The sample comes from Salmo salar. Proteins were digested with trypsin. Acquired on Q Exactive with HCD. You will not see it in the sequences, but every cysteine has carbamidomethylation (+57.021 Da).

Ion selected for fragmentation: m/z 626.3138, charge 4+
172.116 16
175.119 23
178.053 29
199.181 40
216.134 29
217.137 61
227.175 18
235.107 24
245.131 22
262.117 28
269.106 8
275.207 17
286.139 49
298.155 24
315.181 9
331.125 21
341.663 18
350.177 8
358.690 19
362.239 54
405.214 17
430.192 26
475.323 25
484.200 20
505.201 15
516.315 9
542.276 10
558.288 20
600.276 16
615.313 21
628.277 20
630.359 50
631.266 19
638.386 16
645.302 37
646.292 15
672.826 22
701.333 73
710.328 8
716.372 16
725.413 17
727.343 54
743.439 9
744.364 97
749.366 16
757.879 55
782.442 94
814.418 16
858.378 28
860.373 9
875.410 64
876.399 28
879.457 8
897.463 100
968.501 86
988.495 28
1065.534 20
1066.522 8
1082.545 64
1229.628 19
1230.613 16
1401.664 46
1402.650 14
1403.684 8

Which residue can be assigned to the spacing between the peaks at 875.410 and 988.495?
Spacing 113.085 -> leucine or isoleucine (L/I), residue mass 113.084.

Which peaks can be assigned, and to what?
y2 (275.207) | y3 (362.239) | y4 (475.323) | y5 (638.386) | y6 (725.413) | y7 (782.442) | y8 (897.463) | y9 (968.501) | y10 (1082.545) | y11 (1229.628) | y11(2+) (615.313) | y12(2+) (672.826) | y13 (1401.664) | y13(2+) (701.333) | y14(2+) (757.879) | y15(2+) (814.418) | b2 (315.181) | b5 (645.302) | b6 (744.364) | b7 (875.410) | b8 (988.495) | y8-18 (879.457) | y10-17 (1065.534) | y14-17(2+) (749.366) | b2-17 (298.155) | b5-17 (628.277) | b6-17 (727.343) | b7-17 (858.378) | b12-17 (1403.684) | a6 (716.372) | IL-28 internal (199.181) | SK internal (216.134) | MI-28 internal (217.137) | IL internal (227.175) | MI internal (245.131) | FN internal (262.117) | LGD internal (286.139) | TDN internal (331.125) | TDNV internal (430.192)

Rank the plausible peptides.
  WKTDNVMILGDFNADGSYLSKK - 0.99
Further peaks fit a co-eluting peptide: HMNTFLDCNLNELVR (3+), giving y1 (175.119) | b2 (269.106) | b4 (484.200) | y4 (516.315) | y5 (630.359) | b5 (631.266) | y6 (743.439)